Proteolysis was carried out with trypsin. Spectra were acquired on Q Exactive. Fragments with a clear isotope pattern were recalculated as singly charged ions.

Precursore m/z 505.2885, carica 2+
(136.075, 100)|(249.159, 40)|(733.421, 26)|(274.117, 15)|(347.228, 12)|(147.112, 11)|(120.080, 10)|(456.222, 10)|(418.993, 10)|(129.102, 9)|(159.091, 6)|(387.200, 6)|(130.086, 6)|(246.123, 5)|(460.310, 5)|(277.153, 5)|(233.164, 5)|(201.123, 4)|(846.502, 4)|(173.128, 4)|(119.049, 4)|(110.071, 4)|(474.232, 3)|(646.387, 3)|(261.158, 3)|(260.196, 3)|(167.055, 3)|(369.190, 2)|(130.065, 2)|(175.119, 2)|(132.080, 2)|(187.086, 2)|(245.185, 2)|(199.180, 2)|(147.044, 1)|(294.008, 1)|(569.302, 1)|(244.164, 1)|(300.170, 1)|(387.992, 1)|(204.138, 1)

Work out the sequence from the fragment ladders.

Neutral precursor mass: 1008.562 Da, from m/z 505.2885 at charge 2+.

y series, C-terminal residue first, counted from water plus a proton (19.018):
y1 147.112: +128.094 = K
y2 260.196: +113.084 = L/I
y3 347.228: +87.032 = S
y4 460.310: +113.082 = L/I
y5 646.387: +186.077 = W
y6 733.421: +87.034 = S
y7 846.502: +113.081 = L/I
Last y -> MH+ (whole peptide): 163.07 = Y

Sequence matched: YLSWLSIK (theoretical mass 1008.564 Da). The mass differences alone cannot distinguish L from I.

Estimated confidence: secure
Peak identities:
- 136.075: Imm-Y
- 249.159: a2
- 733.421: y6
- 274.117: int. SW
- 347.228: y3
- 147.112: y1
- 129.102: y1-H2O
- 159.091: Imm-W
- 387.200: int. LSW
- 130.086: y1-NH3
- 246.123: int. SW-CO
- 460.310: y4
- 277.153: b2
- 201.123: int. LS
- 846.502: y7
- 173.128: int. LS-CO
- 474.232: int. SWLS
- 646.387: y5
- 260.196: y2
- 369.190: int. LSW-H2O
- 300.170: int. WL